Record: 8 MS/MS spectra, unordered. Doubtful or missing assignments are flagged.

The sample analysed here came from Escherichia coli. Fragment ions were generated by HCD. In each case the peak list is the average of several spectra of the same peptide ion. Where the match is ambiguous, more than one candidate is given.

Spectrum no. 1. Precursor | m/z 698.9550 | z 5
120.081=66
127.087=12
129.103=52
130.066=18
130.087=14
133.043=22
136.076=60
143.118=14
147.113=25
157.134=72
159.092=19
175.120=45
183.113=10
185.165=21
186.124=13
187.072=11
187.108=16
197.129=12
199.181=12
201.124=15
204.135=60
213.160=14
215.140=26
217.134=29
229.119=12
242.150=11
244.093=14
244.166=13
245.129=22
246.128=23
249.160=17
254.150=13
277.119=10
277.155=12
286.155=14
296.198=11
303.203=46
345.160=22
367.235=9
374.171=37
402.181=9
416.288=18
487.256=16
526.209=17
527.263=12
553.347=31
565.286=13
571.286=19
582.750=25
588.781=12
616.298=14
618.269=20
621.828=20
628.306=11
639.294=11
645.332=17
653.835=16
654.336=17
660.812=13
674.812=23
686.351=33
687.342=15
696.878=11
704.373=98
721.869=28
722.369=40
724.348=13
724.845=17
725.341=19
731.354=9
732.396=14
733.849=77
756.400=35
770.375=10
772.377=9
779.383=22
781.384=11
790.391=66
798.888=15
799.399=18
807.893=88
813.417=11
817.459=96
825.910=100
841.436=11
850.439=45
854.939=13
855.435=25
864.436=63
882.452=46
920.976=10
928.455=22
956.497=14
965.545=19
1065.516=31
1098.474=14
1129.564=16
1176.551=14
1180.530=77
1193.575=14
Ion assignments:
120.08 F immonium
129.10 y(1)-18
130.09 y(1)-17
133.04 C(cam) immonium
147.11 y(1)
157.13 a(2)
185.17 int LV-28
186.12 y(2)-18
187.07 int AD
187.11 y(2)-17
201.12 int LD-28
204.14 y(2)
213.16 int LV
217.13 int PF-28
229.12 int LD
242.15 int IQ
244.09 int ADG
245.13 int PF
277.12 int FE
303.20 y(3)
345.16 int AIC[Carbamidomethyl]
374.17 int PFE
402.18 int C[Carbamidomethyl]IQ
416.29 y(4)
487.26 int PFEL
526.21 int QHEM
527.26 y(13)^3
553.35 y(5)
565.29 b(10)^2
571.29 b(5)
588.78 y(10)-17^2
616.30 int PFELE
621.83 b(11)^2
628.31 b(6)
653.84 y(11)^2
654.34 y(11)^2 isotope
686.35 b(12)^2
687.34 int PFELEA
721.87 b(13)^2
722.37 b(13)^2 isotope
724.85 y(12)-18^2
725.34 y(12)-17^2
733.85 y(12)^2
756.40 b(7)
770.38 b(14)-18^2
779.38 b(14)^2
790.39 y(13)^2
798.89 b(15)-18^2
799.40 b(15)-18^2 isotope
807.89 b(15)^2
825.91 y(14)^2
855.44 b(16)-18^2
864.44 b(16)^2
882.45 y(15)^2
920.98 b(17)^2
928.46 y(8)
956.50 b(18)^2
1065.52 y(9)
1129.56 b(10)
1176.55 y(10)-17
1193.58 y(10)
Ranked matches: {"ALDRDGKPFELEADGLLAIC[Carbamidomethyl]IQHEMDHLVGK": "99%"}
Residues the ladder does not order: A1-D5, P8-E10, E24-D26

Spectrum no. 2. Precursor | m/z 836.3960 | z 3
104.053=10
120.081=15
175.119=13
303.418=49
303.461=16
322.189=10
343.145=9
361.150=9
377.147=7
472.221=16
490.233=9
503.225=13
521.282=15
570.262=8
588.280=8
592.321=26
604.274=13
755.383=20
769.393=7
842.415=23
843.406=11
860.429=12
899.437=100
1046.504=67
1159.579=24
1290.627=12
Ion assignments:
104.05 M immonium
120.08 F immonium
175.12 y(1)
322.19 y(2)
377.15 b(4)
472.22 b(5)-18
490.23 b(5)
521.28 y(4)
592.32 y(5)
755.38 y(6)
842.42 y(7)
843.41 y(7) isotope
899.44 y(8)
1046.50 y(9)
1159.58 y(10)
1290.63 y(11)
Ranked matches: {"AGM[Oxidation]TIN[Deamidated]PTN[Deamidated]WLMLFGSYAQAFR": "95%"}
Residues the ladder does not order: A1-T4, N6-L11, Q19-A20

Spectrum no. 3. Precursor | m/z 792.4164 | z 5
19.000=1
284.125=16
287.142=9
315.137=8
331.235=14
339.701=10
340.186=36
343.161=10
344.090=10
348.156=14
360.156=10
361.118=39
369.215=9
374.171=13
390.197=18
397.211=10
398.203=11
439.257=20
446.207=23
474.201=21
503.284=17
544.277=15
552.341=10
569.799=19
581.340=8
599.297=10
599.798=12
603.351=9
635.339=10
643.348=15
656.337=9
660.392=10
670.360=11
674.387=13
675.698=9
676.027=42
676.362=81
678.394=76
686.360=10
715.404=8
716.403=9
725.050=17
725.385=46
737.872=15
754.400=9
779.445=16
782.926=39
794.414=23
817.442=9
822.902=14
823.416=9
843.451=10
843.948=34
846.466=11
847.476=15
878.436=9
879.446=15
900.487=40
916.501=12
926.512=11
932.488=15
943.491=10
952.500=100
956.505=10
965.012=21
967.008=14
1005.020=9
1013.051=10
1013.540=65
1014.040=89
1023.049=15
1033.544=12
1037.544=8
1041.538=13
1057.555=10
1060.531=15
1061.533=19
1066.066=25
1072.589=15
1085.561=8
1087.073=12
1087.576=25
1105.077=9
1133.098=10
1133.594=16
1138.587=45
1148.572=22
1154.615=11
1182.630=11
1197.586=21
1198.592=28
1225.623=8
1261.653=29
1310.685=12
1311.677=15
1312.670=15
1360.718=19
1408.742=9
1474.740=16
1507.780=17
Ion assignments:
339.70 y(6)^2
360.16 int PDF
569.80 y(10)^2
581.34 y(5)
660.39 y(6)-18
676.03 y(19)^3
676.36 y(19)^3 isotope
678.39 y(6)
779.45 y(7)
782.93 b(16)^2
926.51 y(8)
967.01 b(19)^2
1005.02 y(19)-17^2
1013.54 y(19)^2
1014.04 y(19)^2 isotope
1041.54 y(9)
1060.53 b(31)^3
1138.59 y(10)
1225.62 y(11)
1312.67 y(12)
1360.72 y(26)^2
1507.78 b(30)-18^2
Ranked matches: {"AIVTNDSGLMHVAAALN[Deamidated]RPLVALYGPSSPDFTPPLSHK": "60%", "AIVTN[Deamidated]DSGLMHVAAALNRPLVALYGPSSPDFTPPLSHK": "30%"}

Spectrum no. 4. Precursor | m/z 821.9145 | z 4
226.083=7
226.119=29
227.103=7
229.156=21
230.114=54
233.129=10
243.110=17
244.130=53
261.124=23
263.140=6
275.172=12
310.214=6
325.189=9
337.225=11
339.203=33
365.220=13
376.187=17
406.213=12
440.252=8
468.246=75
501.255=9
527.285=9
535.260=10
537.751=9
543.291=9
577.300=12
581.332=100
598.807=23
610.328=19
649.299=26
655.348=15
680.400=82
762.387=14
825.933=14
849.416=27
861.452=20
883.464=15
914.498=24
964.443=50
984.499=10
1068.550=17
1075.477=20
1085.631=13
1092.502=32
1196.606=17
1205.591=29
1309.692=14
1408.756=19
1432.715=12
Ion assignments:
275.17 y(3)
406.21 y(4)
527.29 b(5)
535.26 y(5)
537.75 y(10)-18^2
598.81 b(11)^2
649.30 y(6)
655.35 b(12)^2
762.39 y(7)
825.93 b(15)^2
849.42 y(8)
861.45 b(16)^2
883.46 b(8)
964.44 y(9)
1068.55 b(10)
1075.48 y(10)-17
1092.50 y(10)
1196.61 b(11)
1205.59 y(11)
1309.69 b(12)
1408.76 b(13)
1432.72 y(14)
Ranked matches: {"AIDQVRAEGQQLVNQAMGGILQDSINEMGAK": "99%"}
Residues the ladder does not order: A1-V5, R6-E8, G9-Q10, N14-Q15, G18-I20, G29-K31

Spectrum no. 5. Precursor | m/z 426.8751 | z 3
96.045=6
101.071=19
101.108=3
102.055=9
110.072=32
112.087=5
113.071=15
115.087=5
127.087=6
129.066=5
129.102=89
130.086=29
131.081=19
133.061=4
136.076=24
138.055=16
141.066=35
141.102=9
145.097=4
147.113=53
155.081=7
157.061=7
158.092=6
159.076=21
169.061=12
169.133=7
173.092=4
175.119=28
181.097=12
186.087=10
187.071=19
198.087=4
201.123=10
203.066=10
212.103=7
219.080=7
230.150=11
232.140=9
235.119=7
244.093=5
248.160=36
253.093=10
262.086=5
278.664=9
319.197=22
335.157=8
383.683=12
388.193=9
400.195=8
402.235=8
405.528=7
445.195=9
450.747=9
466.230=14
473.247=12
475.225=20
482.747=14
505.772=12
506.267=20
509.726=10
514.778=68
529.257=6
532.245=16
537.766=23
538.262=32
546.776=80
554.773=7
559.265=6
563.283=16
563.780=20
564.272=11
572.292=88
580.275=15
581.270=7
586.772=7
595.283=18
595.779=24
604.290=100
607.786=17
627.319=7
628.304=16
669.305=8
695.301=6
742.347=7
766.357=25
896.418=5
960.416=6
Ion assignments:
101.07 Q immonium
101.11 K immonium
112.09 R-17 immonium
129.10 y(1)-18
130.09 y(1)-17
147.11 y(1)
159.08 a(2)
169.06 b(2)-18
187.07 b(2)
230.15 y(2)-18
248.16 y(2)
319.20 y(3)
400.20 int N[Deamidated]QR
402.24 y(4)-64
450.75 y(8)-64^2
466.23 y(4)
482.75 y(8)^2
514.78 y(9)-64^2
537.77 y(9)-18^2
538.26 y(9)-17^2
546.78 y(9)^2
572.29 y(10)-64^2
580.28 y(5)
581.27 y(5) isotope
595.28 y(10)-18^2
595.78 y(10)-17^2
604.29 y(10)^2
695.30 y(6)
896.42 b(8)-64
960.42 b(8)
Ranked matches: {"AN[Deamidated]QRLDNM[Oxidation]ATK": "98%"}
Residues the ladder does not order: R4-L5

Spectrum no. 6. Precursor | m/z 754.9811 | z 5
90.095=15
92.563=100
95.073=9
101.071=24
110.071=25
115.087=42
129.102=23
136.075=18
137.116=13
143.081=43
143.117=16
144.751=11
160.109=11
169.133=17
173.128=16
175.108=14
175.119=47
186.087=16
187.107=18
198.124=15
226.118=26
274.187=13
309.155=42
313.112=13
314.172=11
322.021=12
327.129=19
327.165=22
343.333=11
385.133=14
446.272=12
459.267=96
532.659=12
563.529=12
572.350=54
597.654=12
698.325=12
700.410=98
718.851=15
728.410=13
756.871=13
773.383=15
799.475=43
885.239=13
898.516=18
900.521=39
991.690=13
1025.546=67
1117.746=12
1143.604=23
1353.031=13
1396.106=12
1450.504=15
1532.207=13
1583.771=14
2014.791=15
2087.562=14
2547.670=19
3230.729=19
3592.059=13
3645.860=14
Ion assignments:
101.07 Q immonium
110.07 H immonium
115.09 a(2)
143.08 b(2)
175.12 y(1)
226.12 b(3)-18
274.19 y(2)
327.17 b(4)-18
459.27 y(4)
572.35 y(5)
700.41 y(6)
799.48 y(7)
900.52 y(8)
1143.60 y(10)
Ranked matches: {"AATTVN[Deamidated]GGTVHFKGEVVNAACAVDAGSVDQTVQLGQVR": "35%", "AATTVNGGTVHFKGEVVN[Deamidated]AACAVDAGSVDQTVQLGQVR": "20%"}

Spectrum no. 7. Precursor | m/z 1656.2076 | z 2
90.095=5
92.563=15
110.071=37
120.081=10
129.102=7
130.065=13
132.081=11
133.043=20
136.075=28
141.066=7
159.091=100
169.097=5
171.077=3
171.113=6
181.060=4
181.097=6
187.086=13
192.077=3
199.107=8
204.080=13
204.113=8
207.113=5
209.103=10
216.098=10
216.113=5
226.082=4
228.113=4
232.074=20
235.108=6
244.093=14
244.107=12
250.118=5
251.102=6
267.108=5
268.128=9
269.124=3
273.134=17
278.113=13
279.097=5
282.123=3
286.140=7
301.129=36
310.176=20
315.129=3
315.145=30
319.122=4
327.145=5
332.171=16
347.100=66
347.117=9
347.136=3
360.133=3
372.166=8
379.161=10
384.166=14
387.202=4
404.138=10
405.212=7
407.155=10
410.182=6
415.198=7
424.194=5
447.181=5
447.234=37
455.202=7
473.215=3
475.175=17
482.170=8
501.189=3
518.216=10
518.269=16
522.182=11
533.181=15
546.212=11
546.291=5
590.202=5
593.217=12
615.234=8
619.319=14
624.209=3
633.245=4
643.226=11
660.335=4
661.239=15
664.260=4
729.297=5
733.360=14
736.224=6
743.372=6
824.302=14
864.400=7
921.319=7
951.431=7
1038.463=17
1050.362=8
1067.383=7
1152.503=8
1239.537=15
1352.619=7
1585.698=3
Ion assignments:
110.07 H immonium
120.08 F immonium
129.10 y(1)-18
133.04 C(cam) immonium
136.08 Y immonium
159.09 W immonium
171.11 int PT-28
181.10 int PT-18
199.11 int PT
204.08 int C[Carbamidomethyl]A-28
207.11 int SF-28
209.10 int AH
216.10 int NT
216.11 int GW-28
226.08 int NE-18
232.07 int C[Carbamidomethyl]A
235.11 int SF
244.09 int NE
244.11 int GW
250.12 int YN-28
251.10 int DY-28
268.13 int PTS-18
273.13 int HY-28
278.11 int YN
279.10 int DY
286.14 int PTS
301.13 int HY
310.18 y(2)
315.15 b(3)
319.12 int WC[Carbamidomethyl]-28
347.10 int C[Carbamidomethyl]AD
347.12 int WC[Carbamidomethyl]
347.14 int MNT
372.17 int AHY
404.14 int GWC[Carbamidomethyl]
407.16 int YNE
424.19 int NTAH
447.18 a(4)
447.23 y(3)
473.22 int TAHY
475.18 b(4)
518.22 a(5)
518.27 y(4)
522.18 int DYNE
533.18 int WC[Carbamidomethyl]AD
546.21 b(5)
546.29 int PTSFL
619.32 y(5)
633.25 a(6)
643.23 b(6)-18
661.24 b(6)
733.36 y(6)
824.30 b(7)
864.40 y(7)
921.32 b(8)-17
951.43 y(8)
1038.46 y(9)
1050.36 b(9)-17
1067.38 b(9)
1152.50 y(10)
1239.54 y(11)
1352.62 y(12)
Ranked matches: {"AGWC[Carbamidomethyl]ADYNEPTSFLN[Deamidated]TMLSNSSMNTAHYK": "95%", "AGWC[Carbamidomethyl]ADYN[Deamidated]EPTSFLNTMLSNSSMNTAHYK": "5%"}
Residues the ladder does not order: A1-W3, N8-E9, P10-M17, Y28-K29

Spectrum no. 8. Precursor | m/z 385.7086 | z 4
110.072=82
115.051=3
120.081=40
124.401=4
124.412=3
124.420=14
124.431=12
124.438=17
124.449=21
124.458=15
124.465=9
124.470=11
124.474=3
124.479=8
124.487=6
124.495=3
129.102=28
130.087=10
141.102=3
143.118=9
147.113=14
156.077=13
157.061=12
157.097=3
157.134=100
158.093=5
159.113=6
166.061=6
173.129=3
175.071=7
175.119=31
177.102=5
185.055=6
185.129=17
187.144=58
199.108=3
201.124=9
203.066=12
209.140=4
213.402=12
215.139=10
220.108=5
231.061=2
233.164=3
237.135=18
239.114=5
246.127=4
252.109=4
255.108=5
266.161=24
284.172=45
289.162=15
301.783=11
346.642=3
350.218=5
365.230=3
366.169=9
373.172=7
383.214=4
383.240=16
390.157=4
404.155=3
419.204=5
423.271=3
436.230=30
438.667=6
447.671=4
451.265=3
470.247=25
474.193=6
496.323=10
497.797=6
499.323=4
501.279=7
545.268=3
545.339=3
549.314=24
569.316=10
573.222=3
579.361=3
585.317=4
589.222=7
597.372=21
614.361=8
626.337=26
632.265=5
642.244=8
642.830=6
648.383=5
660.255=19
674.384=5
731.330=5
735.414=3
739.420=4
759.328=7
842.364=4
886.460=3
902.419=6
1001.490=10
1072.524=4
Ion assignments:
110.07 H immonium
129.10 y(1)-18
130.09 y(1)-17
147.11 y(1)
157.13 a(2)
185.13 b(2)
266.16 y(2)-18
284.17 y(2)
350.22 int LVH
365.23 y(3)-18
383.24 y(3)
451.27 int TLVH
474.19 int DRDS
496.32 y(4)
579.36 y(5)-18
585.32 y(10)^2
597.37 y(5)
642.83 y(11)^2
Ranked matches: {"AIAN[Deamidated]DRDSVTLVHK": "99%"}
Residues the ladder does not order: A1-I2, D5-V9